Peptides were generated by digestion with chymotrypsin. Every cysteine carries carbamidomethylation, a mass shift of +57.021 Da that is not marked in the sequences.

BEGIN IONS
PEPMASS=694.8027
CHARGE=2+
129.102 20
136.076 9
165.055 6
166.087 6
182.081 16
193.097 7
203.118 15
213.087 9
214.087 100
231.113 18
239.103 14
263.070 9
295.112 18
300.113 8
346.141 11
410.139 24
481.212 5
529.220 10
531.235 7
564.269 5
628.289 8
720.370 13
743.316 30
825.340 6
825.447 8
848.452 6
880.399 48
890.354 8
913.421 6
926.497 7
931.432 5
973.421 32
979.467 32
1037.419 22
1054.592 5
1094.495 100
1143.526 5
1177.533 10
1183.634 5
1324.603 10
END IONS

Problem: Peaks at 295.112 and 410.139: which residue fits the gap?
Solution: Here the gap is 115.027, a match for aspartate (D) with its residue mass of 115.027.

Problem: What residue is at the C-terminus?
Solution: Tyrosine, Y.

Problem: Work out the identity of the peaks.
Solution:
182.081	y1+
239.103	y2+
564.269	y5+
720.370	y6+
880.399	y7+
979.467	y8+
1094.495	y9+
295.112	b2+
410.139	b3+
825.340	b6+
1037.419	b8+
1177.533	y10-CH4SO+
231.113	b2-CH4SO+
346.141	b3-CH4SO+
973.421	b8-CH4SO+
1143.526	b10-CH4SO+
213.087	int(PD)
263.070	int(M[Oxidation]D)
529.220	int(CRPD)
531.235	int(DVCR)
136.076	Imm-Y

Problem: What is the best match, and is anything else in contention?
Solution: FM[Oxidation]DVCRPDIGY (firm, 99%)

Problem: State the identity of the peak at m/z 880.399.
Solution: Peak m/z 880.399 -> y7+: the last 7 residues (CRPDIGY), charge 1+.

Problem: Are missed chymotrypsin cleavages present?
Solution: 1 skipped, after F1.

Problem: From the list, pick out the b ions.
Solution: b2, b3, b6 and b8.

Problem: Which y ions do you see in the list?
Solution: y1, y2, y5, y6, y7, y8 and y9.